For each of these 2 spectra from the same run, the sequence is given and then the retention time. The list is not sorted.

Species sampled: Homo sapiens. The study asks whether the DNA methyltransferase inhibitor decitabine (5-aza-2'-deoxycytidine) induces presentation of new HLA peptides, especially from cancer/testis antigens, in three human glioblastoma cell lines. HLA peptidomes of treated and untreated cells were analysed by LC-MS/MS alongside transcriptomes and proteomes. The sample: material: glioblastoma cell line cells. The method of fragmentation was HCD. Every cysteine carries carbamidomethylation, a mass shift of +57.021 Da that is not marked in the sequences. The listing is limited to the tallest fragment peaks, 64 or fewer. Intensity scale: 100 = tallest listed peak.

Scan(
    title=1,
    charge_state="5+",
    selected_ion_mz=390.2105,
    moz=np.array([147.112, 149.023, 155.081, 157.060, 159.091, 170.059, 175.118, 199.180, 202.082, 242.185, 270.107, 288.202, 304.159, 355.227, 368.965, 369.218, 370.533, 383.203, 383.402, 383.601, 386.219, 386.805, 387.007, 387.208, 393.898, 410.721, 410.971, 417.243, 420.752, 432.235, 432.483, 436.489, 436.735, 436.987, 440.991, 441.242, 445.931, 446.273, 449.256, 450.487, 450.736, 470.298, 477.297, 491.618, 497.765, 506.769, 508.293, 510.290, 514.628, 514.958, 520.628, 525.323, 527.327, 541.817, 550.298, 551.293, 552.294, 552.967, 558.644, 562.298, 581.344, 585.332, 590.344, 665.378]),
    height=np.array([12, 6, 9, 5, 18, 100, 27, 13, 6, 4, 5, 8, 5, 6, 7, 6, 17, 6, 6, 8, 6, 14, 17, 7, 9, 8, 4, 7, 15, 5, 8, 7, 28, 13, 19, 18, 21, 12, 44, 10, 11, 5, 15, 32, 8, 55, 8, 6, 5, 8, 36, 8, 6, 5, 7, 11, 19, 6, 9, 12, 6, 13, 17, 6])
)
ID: WSNSHRPELVRPALER - secure, 99%
Fragment matches: 159.091 immonium W, 175.118 y1, 304.159 y2, 383.203 int(RPE), 386.805 p-17(5+), 387.007 p-17(5+) M+1, 387.208 p-17(5+) M+2, 393.898 y10(3+), 417.243 y3, 420.752 y7(2+), 445.931 y11(3+), 477.297 y8(2+), 491.618 y12(3+), 520.628 y13(3+), 541.817 y9(2+), 558.644 y14(3+), 581.344 y10-18(2+), 585.332 y5, 590.344 y10(2+)
tR = 93.7 min

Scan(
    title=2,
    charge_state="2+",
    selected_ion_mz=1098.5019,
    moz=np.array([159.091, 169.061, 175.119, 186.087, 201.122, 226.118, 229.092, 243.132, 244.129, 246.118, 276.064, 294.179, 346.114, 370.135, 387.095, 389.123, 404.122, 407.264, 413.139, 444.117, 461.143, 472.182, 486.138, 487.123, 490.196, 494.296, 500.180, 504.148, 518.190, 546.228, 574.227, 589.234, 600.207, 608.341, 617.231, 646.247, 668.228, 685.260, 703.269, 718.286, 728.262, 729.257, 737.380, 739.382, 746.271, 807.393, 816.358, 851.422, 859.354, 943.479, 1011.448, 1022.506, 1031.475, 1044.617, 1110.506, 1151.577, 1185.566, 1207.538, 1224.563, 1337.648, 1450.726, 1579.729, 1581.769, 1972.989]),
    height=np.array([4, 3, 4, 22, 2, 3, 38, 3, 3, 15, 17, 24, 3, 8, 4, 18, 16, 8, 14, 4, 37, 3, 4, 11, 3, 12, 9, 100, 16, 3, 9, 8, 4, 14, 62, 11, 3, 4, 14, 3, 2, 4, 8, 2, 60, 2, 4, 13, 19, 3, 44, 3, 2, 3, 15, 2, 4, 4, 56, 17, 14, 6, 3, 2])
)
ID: (carb)-GQCDLELINVCNENSLFK - secure, 99%
Fragment matches: 201.122 int(SL), 229.092 b2, 243.132 int(LE), 276.064 int(CD), 294.179 y2, 389.123 b3, 404.122 int(QCD), 407.264 y3, 486.138 b4-18, 487.123 b4-17, 494.296 y4, 504.148 b4, 518.190 int(CDLE), 589.234 a5, 600.207 b5-17, 608.341 y5, 617.231 b5, 728.262 b6-18, 729.257 b6-17, 737.380 y6, 746.271 b6, 851.422 y7, 859.354 b7, 1011.448 y8, 1110.506 y9, 1185.566 b10, 1207.538 y10-17, 1224.563 y10, 1337.648 y11, 1450.726 y12
tR = 211.5 min